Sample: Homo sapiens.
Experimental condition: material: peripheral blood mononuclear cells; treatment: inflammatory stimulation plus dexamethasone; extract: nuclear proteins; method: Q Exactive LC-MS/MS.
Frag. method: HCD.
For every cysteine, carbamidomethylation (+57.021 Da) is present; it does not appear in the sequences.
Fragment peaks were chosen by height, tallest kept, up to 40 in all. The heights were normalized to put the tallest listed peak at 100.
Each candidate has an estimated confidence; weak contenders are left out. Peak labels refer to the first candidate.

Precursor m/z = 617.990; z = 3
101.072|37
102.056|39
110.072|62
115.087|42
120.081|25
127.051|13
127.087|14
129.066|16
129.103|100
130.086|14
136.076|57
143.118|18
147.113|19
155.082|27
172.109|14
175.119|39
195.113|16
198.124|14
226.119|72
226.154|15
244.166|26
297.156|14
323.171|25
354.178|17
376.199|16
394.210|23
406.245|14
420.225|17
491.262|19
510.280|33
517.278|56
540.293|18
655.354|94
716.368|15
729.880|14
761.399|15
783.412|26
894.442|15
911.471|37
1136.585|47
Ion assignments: 175.119 [y1] | 655.354 [y6] | 783.412 [y7] | 911.471 [y8] | 1136.585 [y10] | 729.880 [y13(2+)] | 297.156 [b3] | 394.210 [b4] | 491.262 [b5] | 716.368 [b7] | 540.293 [y5-18] | 894.442 [y8-17] | 376.199 [b4-18] | 101.072 [a1] | 172.109 [a2] | 323.171 [PPQ internal] | 354.178 [QPQ internal] | 420.225 [PPPQ internal] | 517.278 [PPPPQ internal]
Leading candidate: QAPPPPQPQQQPQTGPR - 99%
PTMs: none
Molecular formula: C80H126N26O25
Explained intensity: 46%
Residues the ladder does not order: Q1-P3, P6-Q7, P8-Q9, P12-P16